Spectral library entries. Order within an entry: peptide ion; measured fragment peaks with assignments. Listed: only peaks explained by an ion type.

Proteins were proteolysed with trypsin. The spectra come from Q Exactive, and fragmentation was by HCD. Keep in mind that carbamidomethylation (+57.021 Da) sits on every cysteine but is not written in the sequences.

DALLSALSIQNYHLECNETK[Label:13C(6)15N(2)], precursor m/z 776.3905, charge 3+
[
101.072 -- 17 = immonium Q
102.055 -- 25 = immonium E
110.072 -- 39 = immonium H
136.076 -- 39 = immonium Y
137.117 -- 16 = y1-18
155.128 -- 12 = y1
159.077 -- 36 = a2
185.129 -- 17 = AL internal
187.072 -- 75 = b2
199.181 -- 42 = LL-28 internal
201.124 -- 15 = LS internal
227.176 -- 30 = LL internal
256.176 -- 15 = y2
272.161 -- 19 = a3
300.156 -- 100 = b3
788.322 -- 11 = y6
822.369 -- 12 = y13(2+)
878.915 -- 11 = y14(2+)
957.945 -- 15 = y16(2+)
1038.472 -- 15 = y8
1201.525 -- 12 = y9
]
Probability correct: 0.99

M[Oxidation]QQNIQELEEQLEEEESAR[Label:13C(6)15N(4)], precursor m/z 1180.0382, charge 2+
[
101.072 -- 18 = immonium Q
185.128 -- 56 = y1
259.075 -- 24 = b2-17
276.101 -- 97 = b2
343.197 -- 28 = y3
356.193 -- 23 = QNI internal
404.159 -- 66 = b3
472.238 -- 34 = y4
518.203 -- 56 = b4
601.275 -- 30 = y5
631.290 -- 100 = b5
730.319 -- 60 = y6
859.356 -- 61 = y7
912.441 -- 24 = y15-18(2+)
972.441 -- 27 = y8
1100.504 -- 34 = y9
1229.538 -- 72 = y10
1358.572 -- 70 = y11
1471.675 -- 50 = y12
1600.697 -- 54 = y13
1711.724 -- 26 = y14-17
1728.749 -- 66 = y14
]
Probability correct: 0.99

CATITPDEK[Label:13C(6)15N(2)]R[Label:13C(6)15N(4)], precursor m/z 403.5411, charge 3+
[
102.056 -- 23 = immonium E
133.043 -- 43 = a1
185.128 -- 95 = y1
204.080 -- 100 = a2
216.638 -- 74 = y3-18(2+)
232.076 -- 35 = b2
315.113 -- 38 = b3-18
321.237 -- 22 = y2
331.682 -- 68 = y5(2+)
333.123 -- 41 = b3
450.278 -- 38 = y3
565.309 -- 22 = y4
644.344 -- 16 = y5-18
662.358 -- 90 = y5
763.401 -- 23 = y6
]
Probability correct: 0.99

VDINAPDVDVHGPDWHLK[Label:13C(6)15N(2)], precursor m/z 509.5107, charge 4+
[
110.072 -- 100 = immonium H
137.117 -- 44 = y1-18
155.127 -- 33 = y1
159.091 -- 16 = immonium W
187.108 -- 46 = a2
215.102 -- 29 = b2
268.211 -- 8 = y2
314.168 -- 9 = VDV internal
330.129 -- 8 = DVD internal
343.163 -- 10 = DIN internal
402.226 -- 63 = y6(2+)
414.198 -- 9 = DINA internal
427.184 -- 22 = PDVD internal
499.260 -- 24 = y8(2+)
591.349 -- 12 = y4
655.830 -- 8 = y11(2+)
713.353 -- 8 = y12(2+)
713.852 -- 11 = y12(2+) 13C
761.876 -- 10 = y13(2+)
803.442 -- 90 = y6
860.450 -- 44 = y7
997.517 -- 10 = y8
]
Probability correct: 0.99